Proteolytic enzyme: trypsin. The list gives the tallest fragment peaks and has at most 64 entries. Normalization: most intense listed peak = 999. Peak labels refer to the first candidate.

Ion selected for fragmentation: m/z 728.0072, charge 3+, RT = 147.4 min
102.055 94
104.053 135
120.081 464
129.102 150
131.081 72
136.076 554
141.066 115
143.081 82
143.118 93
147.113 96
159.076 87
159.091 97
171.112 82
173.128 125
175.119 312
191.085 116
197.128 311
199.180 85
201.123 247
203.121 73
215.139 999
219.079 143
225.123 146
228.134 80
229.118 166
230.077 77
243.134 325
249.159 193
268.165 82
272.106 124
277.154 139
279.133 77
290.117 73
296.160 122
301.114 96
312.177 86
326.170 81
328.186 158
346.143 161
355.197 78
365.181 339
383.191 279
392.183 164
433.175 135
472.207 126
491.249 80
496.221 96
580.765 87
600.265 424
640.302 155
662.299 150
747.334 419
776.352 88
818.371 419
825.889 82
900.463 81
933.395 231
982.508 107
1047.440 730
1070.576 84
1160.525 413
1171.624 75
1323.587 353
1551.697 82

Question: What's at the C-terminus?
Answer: It is arginine (R).

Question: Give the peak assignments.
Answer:
m/z 175.119: y1 +R
m/z 312.177: y2 +H
m/z 472.207: y3 +C[Carbamidomethyl]
m/z 600.265: y5 +GA
m/z 747.334: y6 +F
m/z 818.371: y7 +A
m/z 933.395: y8 +D
m/z 1047.440: y9 +N
m/z 1160.525: y10 +I
m/z 580.765: y10^2
m/z 1323.587: y11 +Y
m/z 662.299: y11^2
m/z 1551.697: y13 +DI
m/z 776.352: y13^2
m/z 825.889: y14^2 +V
m/z 243.134: b2 +EL
m/z 225.123: b2-H2O
m/z 296.160: b3-H2O
m/z 383.191: b4-H2O
m/z 102.055: a1
m/z 215.139: a2
m/z 131.081: AS-CO internal
m/z 141.066: AS-H2O internal
m/z 159.076: AS internal
m/z 191.085: SM-CO internal
m/z 201.123: DI-CO internal
m/z 219.079: SM internal
m/z 228.134: IN internal
m/z 229.118: DI internal
m/z 230.077: ND internal
m/z 249.159: IY-CO internal
m/z 272.106: ASM-H2O internal
m/z 277.154: IY internal
m/z 290.117: ASM internal
m/z 301.114: NDA internal
m/z 328.186: VDI internal
m/z 346.143: MVD internal
m/z 392.183: DIY internal
m/z 433.175: SMVD internal
m/z 491.249: VDIY internal
m/z 104.053: Imm-M
m/z 120.081: Imm-F
m/z 136.076: Imm-Y

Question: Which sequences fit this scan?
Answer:
1. ELASMVDIYINDAFGAC[Carbamidomethyl]HR, 99%